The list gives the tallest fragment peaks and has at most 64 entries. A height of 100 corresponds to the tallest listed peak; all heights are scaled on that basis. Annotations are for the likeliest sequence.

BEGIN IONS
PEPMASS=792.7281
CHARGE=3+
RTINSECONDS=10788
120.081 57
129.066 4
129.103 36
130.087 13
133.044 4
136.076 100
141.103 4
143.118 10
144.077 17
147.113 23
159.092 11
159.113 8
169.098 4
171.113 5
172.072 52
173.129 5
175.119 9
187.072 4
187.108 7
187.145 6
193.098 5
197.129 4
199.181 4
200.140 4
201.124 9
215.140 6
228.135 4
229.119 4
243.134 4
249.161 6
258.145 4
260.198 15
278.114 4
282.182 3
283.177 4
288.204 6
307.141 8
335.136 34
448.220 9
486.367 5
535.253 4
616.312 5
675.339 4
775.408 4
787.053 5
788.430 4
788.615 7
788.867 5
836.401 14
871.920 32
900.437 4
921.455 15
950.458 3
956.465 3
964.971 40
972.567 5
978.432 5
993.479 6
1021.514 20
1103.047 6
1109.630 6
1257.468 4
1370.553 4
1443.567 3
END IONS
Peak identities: y1 +K at 147.113, y2 +I at 260.198, y3++ +I at 187.145, y4 +L at 486.367, y8 at 972.567, y9 +H at 1109.630, y14++ at 836.401, y15++ +A at 871.920, y16++ +V at 921.455, y17++ +S at 964.971, y18++ +L at 1021.514, y19++ +Y at 1103.047, b2 +(+57.02)-GG at 172.072, b3 +Y at 335.136, b4 +L at 448.220, b5 +S at 535.253, y1-H2O at 129.103, y1-NH3 at 130.087, y17-NH3++ at 956.465, b6-H2O at 616.312, a2 at 144.077, a3 at 307.141, prec-NH3+++ at 787.053, int VA-CO at 143.118, int SV-CO at 159.113, int SV-H2O at 169.098, int VA at 171.113, int LS-CO at 173.129, int SV at 187.108, int LS at 201.124, int EI-CO at 215.140, int DL at 229.119, int EI at 243.134, int SVA at 258.145, imm Y at 136.076
Rank 1: (+57.02)-GGYLSVASDDNMHEIEDLIIK (more likely than not)

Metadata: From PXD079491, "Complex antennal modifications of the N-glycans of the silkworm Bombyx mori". Organism(s): Bombyx mori. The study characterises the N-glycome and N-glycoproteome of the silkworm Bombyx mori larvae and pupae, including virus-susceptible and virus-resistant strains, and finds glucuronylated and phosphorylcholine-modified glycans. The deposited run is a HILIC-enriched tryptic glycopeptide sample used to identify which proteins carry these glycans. Silkworm proteins, HILIC-enriched and trypsin-digested in solution (or gel bands in-gel digested), run on an Ultimate 3000 nano-HPLC with PepMap precolumn and a Q Exactive HF by LC-MS/MS. Recorded for this sample: extract: HILIC glycopeptide enrichment, trypsin in-solution digest. Digestion enzyme: trypsin. Acquired on Q Exactive HF with HCD.